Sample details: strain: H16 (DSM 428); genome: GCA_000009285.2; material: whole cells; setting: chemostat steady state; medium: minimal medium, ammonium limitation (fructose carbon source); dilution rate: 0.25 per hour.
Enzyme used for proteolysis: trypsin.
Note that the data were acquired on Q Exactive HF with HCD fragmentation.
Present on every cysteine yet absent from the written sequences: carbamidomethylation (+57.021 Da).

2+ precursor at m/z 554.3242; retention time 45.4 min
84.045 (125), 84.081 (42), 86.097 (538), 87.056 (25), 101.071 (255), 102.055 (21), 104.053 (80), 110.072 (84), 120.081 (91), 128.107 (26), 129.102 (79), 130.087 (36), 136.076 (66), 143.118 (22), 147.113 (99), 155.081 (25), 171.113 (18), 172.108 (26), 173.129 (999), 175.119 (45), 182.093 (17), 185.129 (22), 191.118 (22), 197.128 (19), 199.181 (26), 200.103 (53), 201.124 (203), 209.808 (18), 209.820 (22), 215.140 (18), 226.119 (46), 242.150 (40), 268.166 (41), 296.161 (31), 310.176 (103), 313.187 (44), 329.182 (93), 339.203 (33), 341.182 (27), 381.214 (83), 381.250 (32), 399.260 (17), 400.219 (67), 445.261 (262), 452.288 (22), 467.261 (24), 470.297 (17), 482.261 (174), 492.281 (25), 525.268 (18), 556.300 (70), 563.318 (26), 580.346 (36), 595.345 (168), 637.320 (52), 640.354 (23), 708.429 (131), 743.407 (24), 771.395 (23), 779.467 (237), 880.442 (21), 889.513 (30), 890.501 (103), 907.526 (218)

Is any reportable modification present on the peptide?
No modifications to list.

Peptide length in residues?
10 residues.

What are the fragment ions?
y1+ +K = 147.113, y2+ +Y = 310.176, y3+ +A = 381.214, y4+ +T = 482.261, y5+ +L = 595.345, y6+ +I = 708.429, y7+ +A = 779.467, y8+ +Q = 907.526, b2+ +SI = 201.124, b3+ +Q = 329.182, b4+ +A = 400.219, y1-H2O+ = 129.102, y1-NH3+ = 130.087, y8-H2O+ = 889.513, y8-NH3+ = 890.501, y8-H2O++ = 445.261, a2+ = 173.129, int QA-CO = 172.108, int AI = 185.129, int LT-H2O = 197.128, int QA = 200.103, int LT = 215.140, int IQ = 242.150, int IQA = 313.187, int AILT = 399.260, imm. Q-NH3 = 84.045, imm. K-NH3 = 84.081, imm. L/I = 86.097, imm. Q = 101.071, imm. Y = 136.076

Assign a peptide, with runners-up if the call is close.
{"SIQAILTAYK": 0.99}

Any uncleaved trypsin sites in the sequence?
No missed cleavages.

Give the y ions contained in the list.
y1, y2, y3, y4, y5, y6, y7 and y8.

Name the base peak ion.
m/z 173.129 is assigned as a2+, that is, the first 2 residues (SI), charge 1+, minus CO.